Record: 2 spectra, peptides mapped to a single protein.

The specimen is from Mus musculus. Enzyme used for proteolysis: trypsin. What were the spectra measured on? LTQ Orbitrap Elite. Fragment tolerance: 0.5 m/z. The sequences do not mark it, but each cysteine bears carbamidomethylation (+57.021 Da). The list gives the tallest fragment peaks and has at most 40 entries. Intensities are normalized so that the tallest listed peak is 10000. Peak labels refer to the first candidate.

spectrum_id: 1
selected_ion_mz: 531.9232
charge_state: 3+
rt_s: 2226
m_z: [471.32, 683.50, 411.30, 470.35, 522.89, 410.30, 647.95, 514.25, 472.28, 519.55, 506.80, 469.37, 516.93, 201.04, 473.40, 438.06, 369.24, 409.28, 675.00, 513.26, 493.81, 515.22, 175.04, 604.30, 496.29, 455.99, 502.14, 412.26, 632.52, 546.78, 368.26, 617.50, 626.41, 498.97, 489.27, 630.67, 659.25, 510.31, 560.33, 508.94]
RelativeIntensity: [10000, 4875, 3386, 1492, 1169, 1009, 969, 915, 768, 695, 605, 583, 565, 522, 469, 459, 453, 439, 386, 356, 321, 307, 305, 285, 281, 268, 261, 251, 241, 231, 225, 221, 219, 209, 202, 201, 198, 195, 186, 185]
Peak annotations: 175.04 y1, 510.31 y4, 546.78 y8 2+, 604.30 y9 2+, 647.95 y10 2+, 683.50 y11 2+, 502.14 b5, 369.24 b4-H2O, 201.04 a2
Assignment: DIASDYKYKDGYR
Est. probability: 0.99

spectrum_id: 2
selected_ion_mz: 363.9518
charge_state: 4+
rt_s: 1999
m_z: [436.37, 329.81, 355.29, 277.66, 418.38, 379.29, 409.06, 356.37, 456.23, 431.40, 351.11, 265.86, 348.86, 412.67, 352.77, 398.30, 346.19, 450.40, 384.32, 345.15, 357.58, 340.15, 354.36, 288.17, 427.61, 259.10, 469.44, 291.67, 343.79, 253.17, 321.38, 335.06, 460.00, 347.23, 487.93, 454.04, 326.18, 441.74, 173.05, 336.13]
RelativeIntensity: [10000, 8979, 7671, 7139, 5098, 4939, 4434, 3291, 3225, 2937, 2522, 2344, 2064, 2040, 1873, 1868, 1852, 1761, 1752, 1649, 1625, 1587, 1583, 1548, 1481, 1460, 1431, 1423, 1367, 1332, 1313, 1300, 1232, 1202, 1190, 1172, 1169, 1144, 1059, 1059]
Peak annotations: 329.81 y5 2+, 379.29 y6 2+, 436.37 y7 2+, 418.38 y10 3+, 456.23 y11 3+, 348.86 b6 2+, 398.30 b7 2+
Assignment: SLHMINVQAQRR
Est. probability: 0.99

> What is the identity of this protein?
Nebulin (Neb, A0A571BF58).